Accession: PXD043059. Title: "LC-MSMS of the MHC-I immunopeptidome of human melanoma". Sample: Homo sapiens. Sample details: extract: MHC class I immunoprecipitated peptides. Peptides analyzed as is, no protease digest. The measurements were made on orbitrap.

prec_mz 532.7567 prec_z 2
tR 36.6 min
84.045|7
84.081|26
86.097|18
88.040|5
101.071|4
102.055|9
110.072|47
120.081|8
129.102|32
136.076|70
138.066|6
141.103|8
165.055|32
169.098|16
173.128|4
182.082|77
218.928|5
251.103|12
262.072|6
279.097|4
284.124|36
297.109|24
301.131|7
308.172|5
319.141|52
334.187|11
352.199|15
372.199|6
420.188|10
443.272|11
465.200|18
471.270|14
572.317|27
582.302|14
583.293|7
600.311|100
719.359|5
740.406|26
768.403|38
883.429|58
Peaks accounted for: immonium E-H2O (84.05), immonium D (88.04), immonium Q (101.07), immonium E (102.06), immonium Y (136.08), internal PA-CO (141.10), internal PA (169.10), y1 (182.08), y2-H2O (279.10), internal PAD (284.12), y2 (297.11), b3 (372.20), a4 (443.27), y4 (465.20), b4 (471.27), a5 (572.32), b5-H2O (582.30), b5 (600.31), a7 (740.41), b7 (768.40), b8 (883.43)
Best match: RSQVEPADY (confidence 0.99)
Elemental formula: C45H69N13O17 | Theoretical neutral mass: 1063.4934 Da | Explained intensity: 65% | Bonds covered: 5 of 8 | Protein: Phosphatidylinositol transfer protein beta isoform (PITPNB, P48739) | Protein positions: 146-154 | Protein's organism: Homo sapiens